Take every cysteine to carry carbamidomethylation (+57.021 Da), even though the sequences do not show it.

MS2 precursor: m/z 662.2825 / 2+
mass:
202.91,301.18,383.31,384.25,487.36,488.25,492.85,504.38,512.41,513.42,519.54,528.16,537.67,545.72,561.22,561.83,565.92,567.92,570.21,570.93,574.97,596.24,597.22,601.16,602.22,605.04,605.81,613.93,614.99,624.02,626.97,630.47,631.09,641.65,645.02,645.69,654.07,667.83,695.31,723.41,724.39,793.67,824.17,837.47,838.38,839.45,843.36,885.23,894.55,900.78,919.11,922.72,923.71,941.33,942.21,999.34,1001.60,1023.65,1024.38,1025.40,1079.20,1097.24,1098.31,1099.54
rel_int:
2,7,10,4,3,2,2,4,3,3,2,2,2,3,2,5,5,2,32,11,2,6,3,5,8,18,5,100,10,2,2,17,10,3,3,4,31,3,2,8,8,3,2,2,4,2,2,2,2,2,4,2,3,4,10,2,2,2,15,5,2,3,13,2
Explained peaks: y2 = 301.18, y5 = 601.16, y9 = 941.33, b3 = 383.31, b7 = 723.41, b8 = 837.47, b9 = 894.55, b11^2 = 570.21, y9-H3PO4 = 843.36, y10-H3PO4 = 999.34
Best candidate: LIRGPGENGEDS(ph), 99%
Chemical formula: C50H83N16O24P | Intensity explained: 17%

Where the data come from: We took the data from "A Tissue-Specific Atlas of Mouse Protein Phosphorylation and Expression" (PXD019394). Derived from Mus musculus. Conditions of this sample: run type: fraction series; material: testis; extract: phosphopeptides, SCX-IMAC enrichment; fraction: 6. The enzyme used for digestion was trypsin. MS2 spectra: CID, acquired on LTQ Orbitrap. Fragments were measured at unit resolution, so match them within 0.5 m/z.